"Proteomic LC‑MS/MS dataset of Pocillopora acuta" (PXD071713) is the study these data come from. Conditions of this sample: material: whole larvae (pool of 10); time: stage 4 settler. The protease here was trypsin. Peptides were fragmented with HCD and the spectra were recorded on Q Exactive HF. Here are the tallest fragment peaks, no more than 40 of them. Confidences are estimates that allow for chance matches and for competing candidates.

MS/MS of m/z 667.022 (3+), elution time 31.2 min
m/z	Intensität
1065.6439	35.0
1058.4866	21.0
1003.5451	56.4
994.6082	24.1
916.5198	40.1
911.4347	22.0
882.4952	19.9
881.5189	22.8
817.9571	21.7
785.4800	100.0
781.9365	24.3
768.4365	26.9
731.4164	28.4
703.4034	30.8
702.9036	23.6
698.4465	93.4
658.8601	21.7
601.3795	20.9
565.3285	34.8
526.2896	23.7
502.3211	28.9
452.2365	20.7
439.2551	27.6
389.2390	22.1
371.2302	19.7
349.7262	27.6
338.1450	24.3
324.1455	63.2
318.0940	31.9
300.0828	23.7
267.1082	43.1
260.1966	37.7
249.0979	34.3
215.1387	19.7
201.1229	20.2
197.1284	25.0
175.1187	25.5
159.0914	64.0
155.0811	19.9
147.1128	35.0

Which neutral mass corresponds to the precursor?
1998.044 Da, which is the difference m/z − 1.00728 multiplied by 3.

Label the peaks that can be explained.
147.1128 is y1+; 155.0811 is internal PG; 159.0914 is imm. W; 197.1284 is internal PV; 260.1966 is y2+; 324.1455 is b2+; 349.7262 is y6++; 371.2302 is y3-H2O+; 389.2390 is y3+; 439.2551 is internal PVIE; 452.2365 is b3+; 502.3211 is y4+; 565.3285 is b4+; 698.4465 is y6+; 785.4800 is y7+; 916.5198 is y8+; 1003.5451 is y9+

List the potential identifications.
{"WHKIPGYNSMSPVIELK": 0.99}

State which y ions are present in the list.
y1, y2, y3, y4, y6, y7, y8 and y9.

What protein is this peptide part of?
Uncharacterized protein (pdam_00006171, A0A3M6UTP1, Pocillopora damicornis), residues 118 to 134 (shared; other genes: 1).

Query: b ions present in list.
b2, b3 and b4.

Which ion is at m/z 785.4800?
m/z 785.4800 is due to y7+, that is, the last 7 residues (SPVIELK), charge 1+.